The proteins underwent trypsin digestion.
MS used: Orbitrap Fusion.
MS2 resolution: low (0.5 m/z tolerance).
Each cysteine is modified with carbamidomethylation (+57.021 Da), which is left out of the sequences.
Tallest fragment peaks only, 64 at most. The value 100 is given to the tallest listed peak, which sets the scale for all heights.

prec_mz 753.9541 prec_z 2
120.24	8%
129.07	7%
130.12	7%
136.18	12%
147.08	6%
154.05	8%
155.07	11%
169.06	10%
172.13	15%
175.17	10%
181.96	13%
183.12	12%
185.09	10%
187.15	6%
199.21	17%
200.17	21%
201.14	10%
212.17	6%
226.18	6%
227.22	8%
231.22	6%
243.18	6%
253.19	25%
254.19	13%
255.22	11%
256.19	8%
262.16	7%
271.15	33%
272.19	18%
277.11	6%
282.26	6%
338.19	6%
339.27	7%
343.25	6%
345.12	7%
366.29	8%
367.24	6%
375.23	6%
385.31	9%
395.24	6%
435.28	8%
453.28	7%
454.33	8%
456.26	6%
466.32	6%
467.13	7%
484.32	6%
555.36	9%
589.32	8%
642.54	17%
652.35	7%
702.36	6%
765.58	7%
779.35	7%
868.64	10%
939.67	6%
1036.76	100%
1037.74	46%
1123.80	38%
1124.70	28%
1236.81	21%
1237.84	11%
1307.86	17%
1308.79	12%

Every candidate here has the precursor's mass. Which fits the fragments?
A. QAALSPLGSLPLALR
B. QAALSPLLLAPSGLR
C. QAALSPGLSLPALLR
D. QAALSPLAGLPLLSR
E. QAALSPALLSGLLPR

Best fit: E

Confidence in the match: almost certain, 99%
Annotation:
1036.76 y10
1037.74 y10 iso1
1123.80 y11
271.15 b3
1124.70 y11 iso1
253.19 b3-H2O
1236.81 y12
200.17 b2
272.19 y2
642.54 y6
1307.86 y13
172.13 a2
1308.79 y13 iso1
1237.84 y12 iso1
175.17 y1
868.64 y8
385.31 y3
555.36 y5
454.33 b5-NH3
366.29 b4-H2O
453.28 b5-H2O
939.67 y9
243.18 a3